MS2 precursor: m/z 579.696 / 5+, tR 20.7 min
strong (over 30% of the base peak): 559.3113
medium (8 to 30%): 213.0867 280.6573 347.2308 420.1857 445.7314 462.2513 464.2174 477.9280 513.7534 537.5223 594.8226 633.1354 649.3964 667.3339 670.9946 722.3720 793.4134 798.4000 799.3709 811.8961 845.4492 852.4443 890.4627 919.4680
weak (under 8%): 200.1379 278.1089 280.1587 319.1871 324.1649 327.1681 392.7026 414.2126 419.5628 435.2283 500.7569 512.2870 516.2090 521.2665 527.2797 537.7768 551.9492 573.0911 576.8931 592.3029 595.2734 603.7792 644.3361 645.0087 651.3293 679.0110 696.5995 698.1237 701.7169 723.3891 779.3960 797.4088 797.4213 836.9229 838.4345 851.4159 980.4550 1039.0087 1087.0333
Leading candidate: PFGNTHNKFKLNYKPQEEYPDLSK
Confidence: 90%
Modifications: none
Formula: C133H196N34O39
Backbone bonds with an ion: 9 of 23
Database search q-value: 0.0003
Protein match: Creatine kinase M-type (Ckm, P07310)
Residues: 2-25
Neutral mass: 2893.444 Da
Fragment ions:
m/z 347.2308: y3
m/z 462.2513: y4
m/z 559.3113: y5
m/z 280.1587: y5++
m/z 722.3720: y6
m/z 851.4159: y7
m/z 980.4550: y8
m/z 667.3339: y11++
m/z 793.4134: y19+++
m/z 521.2665: b13+++
m/z 845.4492: b14++
m/z 1087.0333: b18++
m/z 779.3960: b19+++
m/z 513.7534: b9-NH3++
m/z 836.9229: b14-NH3++
m/z 420.1857: internal FGNT

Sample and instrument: Organism of origin: Mus musculus. Experimental condition: material: muscle; extract: endogenous peptide extract. Take into account that no protease digestion was applied to these peptides. Source instrument: timsTOF HT.